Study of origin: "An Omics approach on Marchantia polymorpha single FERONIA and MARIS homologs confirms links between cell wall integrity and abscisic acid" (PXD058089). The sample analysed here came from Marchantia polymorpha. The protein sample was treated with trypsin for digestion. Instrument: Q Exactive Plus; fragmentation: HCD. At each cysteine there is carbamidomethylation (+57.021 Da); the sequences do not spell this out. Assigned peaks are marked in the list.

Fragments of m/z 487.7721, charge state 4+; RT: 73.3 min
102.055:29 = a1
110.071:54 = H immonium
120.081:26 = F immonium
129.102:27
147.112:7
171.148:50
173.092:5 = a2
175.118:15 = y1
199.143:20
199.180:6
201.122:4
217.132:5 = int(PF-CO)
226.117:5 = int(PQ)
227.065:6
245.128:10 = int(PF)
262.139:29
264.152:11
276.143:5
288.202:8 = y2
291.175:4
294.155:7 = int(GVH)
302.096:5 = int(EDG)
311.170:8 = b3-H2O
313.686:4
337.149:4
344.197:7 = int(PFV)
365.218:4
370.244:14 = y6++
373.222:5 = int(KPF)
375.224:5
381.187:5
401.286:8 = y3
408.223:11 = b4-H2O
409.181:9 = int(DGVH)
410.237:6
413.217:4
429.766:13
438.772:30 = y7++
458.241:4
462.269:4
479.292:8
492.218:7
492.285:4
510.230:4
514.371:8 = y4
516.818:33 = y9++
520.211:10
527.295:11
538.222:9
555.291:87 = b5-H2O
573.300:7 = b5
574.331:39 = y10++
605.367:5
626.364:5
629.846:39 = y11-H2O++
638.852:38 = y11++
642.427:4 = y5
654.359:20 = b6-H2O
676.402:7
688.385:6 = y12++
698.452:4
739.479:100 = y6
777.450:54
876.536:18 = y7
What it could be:
  EAKPFVEDGVHPQLIIR (firm)
Modifications: none
Elemental formula: C89H142N24O25
Calculated monoisotopic mass: 1947.0578 Da
Explained intensity: 65%
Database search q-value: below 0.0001
Precursor neutral mass: 1947.059 Da